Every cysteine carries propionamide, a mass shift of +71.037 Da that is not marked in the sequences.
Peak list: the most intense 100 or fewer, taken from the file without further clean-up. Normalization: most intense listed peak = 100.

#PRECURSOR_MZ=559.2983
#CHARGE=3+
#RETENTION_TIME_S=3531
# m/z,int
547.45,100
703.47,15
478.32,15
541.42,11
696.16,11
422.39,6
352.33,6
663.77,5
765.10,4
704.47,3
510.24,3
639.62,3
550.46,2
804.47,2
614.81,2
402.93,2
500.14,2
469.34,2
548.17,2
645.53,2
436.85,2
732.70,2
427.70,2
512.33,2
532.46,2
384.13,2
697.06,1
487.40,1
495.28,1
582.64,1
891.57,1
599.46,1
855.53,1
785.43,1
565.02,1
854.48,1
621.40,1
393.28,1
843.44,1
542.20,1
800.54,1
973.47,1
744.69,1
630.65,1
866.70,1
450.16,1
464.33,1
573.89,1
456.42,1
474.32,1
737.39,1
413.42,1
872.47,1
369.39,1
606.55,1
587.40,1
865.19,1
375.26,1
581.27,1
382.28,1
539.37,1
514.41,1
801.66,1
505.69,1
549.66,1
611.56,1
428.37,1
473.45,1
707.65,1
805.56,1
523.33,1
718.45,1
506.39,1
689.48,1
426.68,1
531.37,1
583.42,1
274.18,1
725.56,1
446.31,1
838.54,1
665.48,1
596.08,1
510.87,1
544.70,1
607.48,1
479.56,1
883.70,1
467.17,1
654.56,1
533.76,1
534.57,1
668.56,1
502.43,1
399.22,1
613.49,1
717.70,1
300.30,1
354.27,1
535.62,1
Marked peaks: y7 (703.47), y7++ (352.33), y8 +T (804.47), y8++ (402.93), y12++ (639.62), b9-H2O++ (478.32), y7 isotope (704.47), y8 isotope (805.56)
Top candidate: QGNVISWSTPGVVGFK 90%
Modifications: none
Molecular formula: C77H118N20O22
Monoisotopic mass: 1674.8730 Da
Precursor mass error: +0.1 ppm
Share of listed intensity explained: 17%
Cleavages seen: 3 of 15
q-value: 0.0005
Precursor neutral mass: 1674.873 Da
Residues whose order the peaks leave open: Q1-V4, I5-S8, P10-K16

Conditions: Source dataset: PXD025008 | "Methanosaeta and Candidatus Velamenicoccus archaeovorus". Digest: trypsin. MS/MS on LTQ Orbitrap Velos, fragmentation by CID. Fragment tolerance: 0.5 m/z.